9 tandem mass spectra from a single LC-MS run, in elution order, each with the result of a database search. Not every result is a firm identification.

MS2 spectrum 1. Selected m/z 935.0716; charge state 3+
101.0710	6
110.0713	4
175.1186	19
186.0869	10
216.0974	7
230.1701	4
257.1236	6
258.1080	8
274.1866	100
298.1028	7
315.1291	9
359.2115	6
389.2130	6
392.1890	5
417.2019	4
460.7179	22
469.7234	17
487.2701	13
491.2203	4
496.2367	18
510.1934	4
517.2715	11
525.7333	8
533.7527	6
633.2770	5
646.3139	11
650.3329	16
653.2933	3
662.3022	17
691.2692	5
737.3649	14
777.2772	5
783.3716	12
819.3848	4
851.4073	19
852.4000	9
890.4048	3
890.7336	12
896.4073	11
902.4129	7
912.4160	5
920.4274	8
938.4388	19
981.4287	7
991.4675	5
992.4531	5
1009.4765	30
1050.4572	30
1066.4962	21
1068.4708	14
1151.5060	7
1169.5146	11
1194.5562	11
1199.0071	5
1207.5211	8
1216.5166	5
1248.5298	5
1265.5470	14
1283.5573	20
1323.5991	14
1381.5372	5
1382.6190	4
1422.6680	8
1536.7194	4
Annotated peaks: 175.1186 -> y1 +R, 274.1866 -> y2 +V, 389.2130 -> y3 +D, 517.2715 -> y4 +Q, 646.3139 -> y5 +E, 783.3716 -> y6 +H, 392.1890 -> y6++, 912.4160 -> y7 +E, 1381.5372 -> y11, 691.2692 -> y11++, 359.2115 -> b1 +(+229.16)-E, 487.2701 -> b2 +Q, 650.3329 -> b3 +Y, 737.3649 -> b4 +S, 851.4073 -> b5 +N, 938.4388 -> b6 +S, 1009.4765 -> b7 +A, 1066.4962 -> b8 +G, 1194.5562 -> b9 +Q, 1323.5991 -> b10 +E, 1422.6680 -> b11 +V, 1536.7194 -> b12 +N, 981.4287 -> y8-H3PO4, 491.2203 -> y8-H3PO4++, 1068.4708 -> y9-H3PO4, 1169.5146 -> y10-H3PO4, 1283.5573 -> y11-H3PO4, 1382.6190 -> y12-H3PO4, 920.4274 -> b6-H2O, 991.4675 -> b7-H2O, 992.4531 -> b7-NH3, 1216.5166 -> b20-H3PO4++, 902.4129 -> prec-H3PO4+++, 186.0869 -> internal GQ, 216.0974 -> internal NT, 257.1236 -> internal AGQ, 258.1080 -> internal QE, 315.1291 -> internal GQE, 510.1934 -> internal HEQD, 101.0710 -> imm. Q, 110.0713 -> imm. H, 230.1701 -> cleaved tag
Call: (+229.16)-EQYSNSAGQEVNTSS(+79.97)EHEQDVR, probability 95%
Source protein: G kinase-anchoring protein 1 (gkap1, Q6NWC9)

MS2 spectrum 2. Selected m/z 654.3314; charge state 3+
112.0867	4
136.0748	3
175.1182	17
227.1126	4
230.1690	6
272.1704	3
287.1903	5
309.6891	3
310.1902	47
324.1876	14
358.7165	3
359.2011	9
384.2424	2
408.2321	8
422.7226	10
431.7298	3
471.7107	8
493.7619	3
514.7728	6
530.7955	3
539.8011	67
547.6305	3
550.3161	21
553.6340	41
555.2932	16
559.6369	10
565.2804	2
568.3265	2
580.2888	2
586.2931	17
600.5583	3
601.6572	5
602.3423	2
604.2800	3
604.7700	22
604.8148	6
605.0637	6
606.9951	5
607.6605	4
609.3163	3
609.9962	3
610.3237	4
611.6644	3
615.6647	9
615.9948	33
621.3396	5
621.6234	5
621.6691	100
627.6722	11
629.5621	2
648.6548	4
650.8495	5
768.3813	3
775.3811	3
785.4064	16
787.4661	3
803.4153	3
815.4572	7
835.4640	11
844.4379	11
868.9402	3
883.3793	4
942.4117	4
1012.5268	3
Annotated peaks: 175.1182 -> y1 +R, 835.4640 -> y7, 539.8011 -> y9++ +SR, 883.3793 -> b5, 530.7955 -> y9-H2O++, 785.4064 -> b5-H3PO4, 514.7728 -> b7-H3PO4++, 803.4153 -> b12-H2O++, 621.6691 -> prec-H3PO4+++, 648.6548 -> prec-NH3+++, 112.0867 -> imm. R-NH3, 136.0748 -> imm. Y, 230.1690 -> cleaved tag
Call: (+229.16)-RNS(+79.97)TDSRPLSVTYR, probability 40% / (+229.16)-RNST(+79.97)DSRPLSVTYR, probability 10% / (+229.16)-RNSTDS(+79.97)RPLSVTYR, probability 10% / something unlisted, probability 40%
The doubt is over which residue is modified.

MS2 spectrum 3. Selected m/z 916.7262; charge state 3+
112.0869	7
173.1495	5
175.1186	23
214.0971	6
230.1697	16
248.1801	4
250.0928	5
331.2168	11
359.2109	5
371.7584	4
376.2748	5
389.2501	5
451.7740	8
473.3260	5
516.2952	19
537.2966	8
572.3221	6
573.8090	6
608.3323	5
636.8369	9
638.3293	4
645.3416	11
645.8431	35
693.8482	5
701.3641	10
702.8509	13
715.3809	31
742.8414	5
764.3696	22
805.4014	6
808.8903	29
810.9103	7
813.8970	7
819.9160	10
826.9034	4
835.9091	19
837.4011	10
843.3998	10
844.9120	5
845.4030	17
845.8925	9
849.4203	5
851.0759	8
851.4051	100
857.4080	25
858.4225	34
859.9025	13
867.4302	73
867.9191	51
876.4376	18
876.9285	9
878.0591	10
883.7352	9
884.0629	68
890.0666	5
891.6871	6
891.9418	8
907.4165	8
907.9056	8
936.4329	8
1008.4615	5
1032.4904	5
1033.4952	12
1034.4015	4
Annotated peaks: 175.1186 -> y1 +R, 371.7584 -> y4++ +PIK(+229.16), 451.7740 -> y5++ +C(+57.02), 516.2952 -> y6++ +E, 573.8090 -> y7++ +D, 638.3293 -> y8++ +E, 702.8509 -> y9++ +E, 808.8903 -> y11++ +PD, 331.2168 -> b1 +(+229.16)-T, 693.8482 -> y9-H2O++, 843.3998 -> y12-H3PO4++, 1008.4615 -> y16-H3PO4++, 537.2966 -> b3-H3PO4, 608.3323 -> b4-H3PO4, 1034.4015 -> b8-H3PO4, 884.0629 -> prec-H3PO4+++, 112.0869 -> imm. R-NH3, 230.1697 -> cleaved tag
Call: (+229.16)-THS(+79.97)ASGDS(+79.97)PDEEDEC(+57.02)PIK(+229.16)R, probability 85% / (+229.16)-THSAS(+79.97)GDS(+79.97)PDEEDEC(+57.02)PIK(+229.16)R, probability 5%
The doubt is over which residue is modified.
Source protein: Bromodomain-containing protein 1b isoform X1 (brd1b, A0A8M2BA66)

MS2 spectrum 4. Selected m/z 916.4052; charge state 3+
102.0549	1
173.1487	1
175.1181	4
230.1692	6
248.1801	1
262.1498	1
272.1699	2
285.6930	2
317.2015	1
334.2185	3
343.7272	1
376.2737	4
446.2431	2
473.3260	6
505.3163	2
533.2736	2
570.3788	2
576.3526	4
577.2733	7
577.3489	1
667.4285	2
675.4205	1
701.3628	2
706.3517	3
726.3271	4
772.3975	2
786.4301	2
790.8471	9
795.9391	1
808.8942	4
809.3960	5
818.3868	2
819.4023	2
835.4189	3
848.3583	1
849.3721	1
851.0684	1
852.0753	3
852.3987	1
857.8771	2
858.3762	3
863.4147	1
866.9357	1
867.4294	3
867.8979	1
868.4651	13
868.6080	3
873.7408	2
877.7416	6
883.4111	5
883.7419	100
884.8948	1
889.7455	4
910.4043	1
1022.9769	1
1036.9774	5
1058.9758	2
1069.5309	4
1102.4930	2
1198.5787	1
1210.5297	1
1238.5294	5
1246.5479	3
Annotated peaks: 175.1181 -> y1 +R, 262.1498 -> y2 +S, 577.2733 -> y5 +PSM, 1238.5294 -> y12, 726.3271 -> y14++ +GR, 790.8471 -> y15++ +E, 848.3583 -> y16++ +D, 317.2015 -> b1 +(+229.16)-S, 446.2431 -> b2 +E, 533.2736 -> b3 +S, 701.3628 -> b5 +PA, 772.3975 -> b6 +A, 1058.9758 -> y21-H3PO4++, 1102.4930 -> y22-H3PO4++, 1069.5309 -> b9-H3PO4, 1198.5787 -> b10-H3PO4, 706.3517 -> b12-H3PO4++, 1036.9774 -> b19-H3PO4++, 883.7419 -> prec-H3PO4+++, 910.4043 -> prec-H2O+++, 102.0549 -> imm. E, 230.1692 -> cleaved tag
Call: (+229.16)-SESPAALS(+79.97)DEGRPSSSSSEPSMSR, probability 99%
Source protein: Serine/threonine-protein kinase Nek4 (nek4, Q7T299)

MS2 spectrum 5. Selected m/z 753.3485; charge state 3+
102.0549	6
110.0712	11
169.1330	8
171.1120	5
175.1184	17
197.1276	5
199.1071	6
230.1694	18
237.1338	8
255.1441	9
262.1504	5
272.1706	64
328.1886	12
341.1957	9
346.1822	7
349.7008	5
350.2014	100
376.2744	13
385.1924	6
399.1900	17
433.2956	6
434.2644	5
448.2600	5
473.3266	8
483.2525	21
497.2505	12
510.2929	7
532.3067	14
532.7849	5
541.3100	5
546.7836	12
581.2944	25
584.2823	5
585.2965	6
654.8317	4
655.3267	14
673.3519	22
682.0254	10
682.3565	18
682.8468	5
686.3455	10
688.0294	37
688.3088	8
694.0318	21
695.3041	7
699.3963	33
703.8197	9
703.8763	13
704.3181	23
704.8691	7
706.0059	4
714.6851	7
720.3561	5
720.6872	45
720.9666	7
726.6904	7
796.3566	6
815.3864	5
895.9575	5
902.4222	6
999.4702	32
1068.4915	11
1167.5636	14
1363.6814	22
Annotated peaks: 175.1184 -> y1 +R, 272.1706 -> y2 +P, 585.2965 -> y5 +SPE, 686.3455 -> y6 +T, 815.3864 -> y7 +E, 902.4222 -> y8 +S, 999.4702 -> y9 +P, 399.1900 -> b4++, 497.2505 -> b6++ +PV, 546.7836 -> b7++ +V, 255.1441 -> y2-NH3, 1068.4915 -> y10-H3PO4, 1167.5636 -> y11-H3PO4, 584.2823 -> y11-H3PO4++, 1363.6814 -> y13-H3PO4, 699.3963 -> b4-H3PO4, 350.2014 -> b4-H3PO4++, 448.2600 -> b6-H3PO4++, 581.2944 -> b8-H3PO4++, 720.6872 -> prec-H3PO4+++, 169.1330 -> internal PV-CO, 197.1276 -> internal PV, 102.0549 -> imm. E, 230.1694 -> cleaved tag
Call: (+229.16)-ERTT(+79.97)PVVS(+79.97)PSETSPEPR, probability 90% / (+229.16)-ERT(+79.97)TPVVS(+79.97)PSETSPEPR, probability 10%
The doubt is over which residue is modified.
Source protein: Transcription elongation factor (tcea1, Q7T3C1)

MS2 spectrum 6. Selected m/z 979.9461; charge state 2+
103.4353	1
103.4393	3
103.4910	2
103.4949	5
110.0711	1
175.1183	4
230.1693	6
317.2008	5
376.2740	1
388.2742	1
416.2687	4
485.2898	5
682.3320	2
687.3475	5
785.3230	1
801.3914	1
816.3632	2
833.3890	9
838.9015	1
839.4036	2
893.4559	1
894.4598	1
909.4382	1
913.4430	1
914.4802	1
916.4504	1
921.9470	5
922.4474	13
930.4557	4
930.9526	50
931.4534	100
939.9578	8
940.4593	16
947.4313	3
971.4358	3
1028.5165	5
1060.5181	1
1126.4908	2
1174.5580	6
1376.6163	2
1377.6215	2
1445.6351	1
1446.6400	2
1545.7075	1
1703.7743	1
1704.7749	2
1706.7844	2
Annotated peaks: 175.1183 -> y1 +R, 833.3890 -> y8, 947.4313 -> y9 +N, 1060.5181 -> y10 +L, 1174.5580 -> y11 +N, 1376.6163 -> y13 +SD, 317.2008 -> b1 +(+229.16)-S, 416.2687 -> b2 +V, 785.3230 -> b5 +S(+79.97)SD, 1126.4908 -> b8 +NLN, 816.3632 -> y8-NH3, 1445.6351 -> y14-H3PO4, 485.2898 -> b3-H3PO4, 687.3475 -> b5-H3PO4, 801.3914 -> b6-H3PO4, 914.4802 -> b7-H3PO4, 1028.5165 -> b8-H3PO4, 388.2742 -> a2, 930.9526 -> prec-H3PO4++, 971.4358 -> prec-NH3++, 230.1693 -> cleaved tag, 931.4534 -> prec-H3PO4++ 13C, 1377.6215 -> y13 13C, 1446.6400 -> y14-H3PO4 13C
Call: (+229.16)-SVS(+79.97)SDNLNPGGQSMTR, probability 98%
Source protein: Calmodulin-regulated spectrin-associated protein 3 isoform X1 (camsap3, A0A8M9Q5K1)

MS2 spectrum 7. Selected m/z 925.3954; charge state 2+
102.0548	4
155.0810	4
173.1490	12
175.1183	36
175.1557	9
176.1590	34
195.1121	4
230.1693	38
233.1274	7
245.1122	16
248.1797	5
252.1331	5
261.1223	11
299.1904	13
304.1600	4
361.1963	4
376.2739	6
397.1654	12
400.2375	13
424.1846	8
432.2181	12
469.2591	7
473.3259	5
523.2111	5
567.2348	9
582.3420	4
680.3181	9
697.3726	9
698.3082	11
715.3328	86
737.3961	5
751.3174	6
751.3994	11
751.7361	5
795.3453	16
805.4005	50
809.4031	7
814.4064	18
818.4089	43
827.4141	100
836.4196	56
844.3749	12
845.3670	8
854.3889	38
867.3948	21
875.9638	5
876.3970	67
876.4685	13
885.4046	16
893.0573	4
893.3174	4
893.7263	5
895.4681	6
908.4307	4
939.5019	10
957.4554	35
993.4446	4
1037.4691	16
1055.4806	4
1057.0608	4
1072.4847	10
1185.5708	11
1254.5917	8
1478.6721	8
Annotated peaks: 175.1183 -> y1 +R, 304.1600 -> y2 +E, 432.2181 -> y3 +Q, 715.3328 -> y6 +PGE, 844.3749 -> y7 +E, 957.4554 -> y8 +L, 1072.4847 -> y9 +D, 1185.5708 -> y10 +L, 397.1654 -> b1 +(+229.16)-S(+79.97), 893.3174 -> b5, 698.3082 -> y6-NH3, 1254.5917 -> y11-H3PO4, 400.2375 -> b2-H3PO4, 567.2348 -> b3-H3PO4, 680.3181 -> b4-H3PO4, 795.3453 -> b5-H3PO4, 908.4307 -> b6-H3PO4, 1037.4691 -> b7-H3PO4, 876.3970 -> prec-H3PO4++, 102.0548 -> imm. E, 230.1693 -> cleaved tag
Call: (+229.16)-S(+79.97)TS(+79.97)LDLEPGEQER, probability 98%
Source protein: Supervillin isoform X1 (svild, A0AC58GXG4)

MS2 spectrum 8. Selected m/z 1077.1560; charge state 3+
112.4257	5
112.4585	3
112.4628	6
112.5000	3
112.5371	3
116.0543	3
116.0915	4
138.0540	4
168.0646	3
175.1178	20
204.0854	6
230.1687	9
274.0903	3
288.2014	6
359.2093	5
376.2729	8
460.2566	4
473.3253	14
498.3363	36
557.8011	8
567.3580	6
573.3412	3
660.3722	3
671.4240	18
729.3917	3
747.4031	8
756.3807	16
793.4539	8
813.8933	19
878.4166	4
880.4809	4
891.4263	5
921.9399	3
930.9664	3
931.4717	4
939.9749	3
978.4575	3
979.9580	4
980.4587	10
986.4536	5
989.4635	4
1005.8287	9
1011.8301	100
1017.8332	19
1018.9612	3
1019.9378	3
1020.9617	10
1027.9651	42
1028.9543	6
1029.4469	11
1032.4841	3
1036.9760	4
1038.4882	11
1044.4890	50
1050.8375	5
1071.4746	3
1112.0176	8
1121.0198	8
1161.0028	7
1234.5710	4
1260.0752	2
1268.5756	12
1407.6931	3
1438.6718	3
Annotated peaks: 175.1178 -> y1 +R, 288.2014 -> y2 +L, 498.3363 -> y4 +PL, 891.4263 -> y7 +PES(+79.97), 978.4575 -> y8 +S, 359.2093 -> b1 +(+229.16)-E, 460.2566 -> b2 +T, 573.3412 -> b3 +L, 660.3722 -> b4 +S, 747.4031 -> b5 +S, 557.8011 -> b9++, 756.3807 -> b13++, 813.8933 -> b14++ +D, 878.4166 -> b15++ +E, 986.4536 -> b17++ +SE, 567.3580 -> y5-H3PO4, 793.4539 -> y7-H3PO4, 880.4809 -> y8-H3PO4, 729.3917 -> b5-H2O, 1020.9617 -> b18-H3PO4++, 1121.0198 -> b20-H3PO4++, 1161.0028 -> b20-H2O++, 1044.4890 -> prec-H3PO4+++, 1071.4746 -> prec-NH3+++, 230.1687 -> cleaved tag
Call: (+229.16)-ETLSSPGGRPQGDDESES(+79.97)LSPES(+79.97)PLLR, probability 95%
Source protein: Neurabin-1 (ppp1r9ala, E7F571)

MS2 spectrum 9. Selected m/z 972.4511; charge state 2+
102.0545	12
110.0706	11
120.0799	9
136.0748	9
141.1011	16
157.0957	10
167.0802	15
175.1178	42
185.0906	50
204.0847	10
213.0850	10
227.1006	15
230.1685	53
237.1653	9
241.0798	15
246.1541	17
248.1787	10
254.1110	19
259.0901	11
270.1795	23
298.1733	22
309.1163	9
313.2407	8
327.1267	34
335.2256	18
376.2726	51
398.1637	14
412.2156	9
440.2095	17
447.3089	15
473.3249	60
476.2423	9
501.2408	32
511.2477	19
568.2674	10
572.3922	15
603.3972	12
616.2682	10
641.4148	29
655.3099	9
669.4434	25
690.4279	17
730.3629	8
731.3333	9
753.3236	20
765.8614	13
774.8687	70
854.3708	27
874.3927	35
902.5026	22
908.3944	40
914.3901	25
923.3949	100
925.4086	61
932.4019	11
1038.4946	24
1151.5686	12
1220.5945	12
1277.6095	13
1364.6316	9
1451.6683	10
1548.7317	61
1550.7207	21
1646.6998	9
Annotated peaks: 175.1178 -> y1 +R, 501.2408 -> y3 +YY, 616.2682 -> y4 +D, 753.3236 -> y5 +H, 854.3708 -> y6 +T, 925.4086 -> y7 +A, 1038.4946 -> y8 +I, 1151.5686 -> y9 +L, 1646.6998 -> y14, 185.0906 -> b2 +(+42.01)-AA, 298.1733 -> b3 +I, 1220.5945 -> y10-H3PO4, 1277.6095 -> y11-H3PO4, 1364.6316 -> y12-H3PO4, 1451.6683 -> y13-H3PO4, 1548.7317 -> y14-H3PO4, 774.8687 -> y14-H3PO4++, 167.0802 -> b2-H2O, 157.0957 -> a2, 270.1795 -> a3, 110.0706 -> imm. H, 136.0748 -> imm. Y
Call: (+42.01)-AAIPSSGS(+79.97)LIATHDYYR, probability 95%
Source protein: Pancreatic progenitor cell differentiation and proliferation factor A (ppdpfa, Q6PFP3)

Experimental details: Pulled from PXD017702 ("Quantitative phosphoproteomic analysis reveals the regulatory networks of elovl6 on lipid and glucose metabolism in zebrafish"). The sample originates from Danio rerio. Experimental condition: material: liver; extract: IMAC phosphopeptide enrichment; tmt mix: wild type and elovl6 knockout livers. The sample was digested using trypsin. Instrument: Q Exactive Plus (fragmentation by HCD).